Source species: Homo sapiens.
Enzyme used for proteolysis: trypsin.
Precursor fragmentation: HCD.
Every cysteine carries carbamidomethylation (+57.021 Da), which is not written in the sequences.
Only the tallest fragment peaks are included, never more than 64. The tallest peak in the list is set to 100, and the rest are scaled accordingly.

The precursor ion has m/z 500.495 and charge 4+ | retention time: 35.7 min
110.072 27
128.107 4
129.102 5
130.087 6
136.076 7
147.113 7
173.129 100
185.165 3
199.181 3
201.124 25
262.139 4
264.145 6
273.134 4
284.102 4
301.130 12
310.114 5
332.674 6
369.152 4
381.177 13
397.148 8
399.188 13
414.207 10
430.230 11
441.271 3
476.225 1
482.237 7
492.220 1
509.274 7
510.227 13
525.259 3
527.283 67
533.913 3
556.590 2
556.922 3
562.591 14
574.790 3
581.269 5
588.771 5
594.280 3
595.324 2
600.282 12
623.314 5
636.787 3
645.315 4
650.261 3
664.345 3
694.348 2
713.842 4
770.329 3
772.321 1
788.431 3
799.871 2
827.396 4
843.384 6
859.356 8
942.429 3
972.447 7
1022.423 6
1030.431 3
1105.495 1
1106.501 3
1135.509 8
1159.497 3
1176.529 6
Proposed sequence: SLLSGN(+0.98)HIAYDYHPPADK - 99%
Chemical formula: C90H131N23O29; Calculated mass: 1997.9483 Da; Intensity explained: 75%; Measured neutral mass: 1997.951 Da; Residues whose order the peaks leave open: S1-L2, G5-N6, P15-A16
Fragment annotation: 110.072 -> imm. H; 129.102 -> y1-18; 130.087 -> y1-17; 136.076 -> imm. Y; 147.113 -> y1; 173.129 -> a2; 201.124 -> b2; 262.139 -> y2; 264.145 -> y5^2; 273.134 -> int. YH-28; 301.130 -> int. YH; 310.114 -> int. GN(+0.98)H; 332.674 -> y6^2; 381.177 -> int. PPAD; 397.148 -> int. SGN(+0.98)H; 414.207 -> y7^2; 430.230 -> y4; 476.225 -> y12^3; 509.274 -> y5-18; 527.283 -> y5; 562.591 -> y15^3; 588.771 -> y10^2; 600.282 -> y16^3; 645.315 -> y11^2; 664.345 -> y6; 713.842 -> y12^2; 799.871 -> y14^2; 827.396 -> y7; 843.384 -> y15^2; 942.429 -> y8; 1105.495 -> y9; 1159.497 -> y10-17; 1176.529 -> y10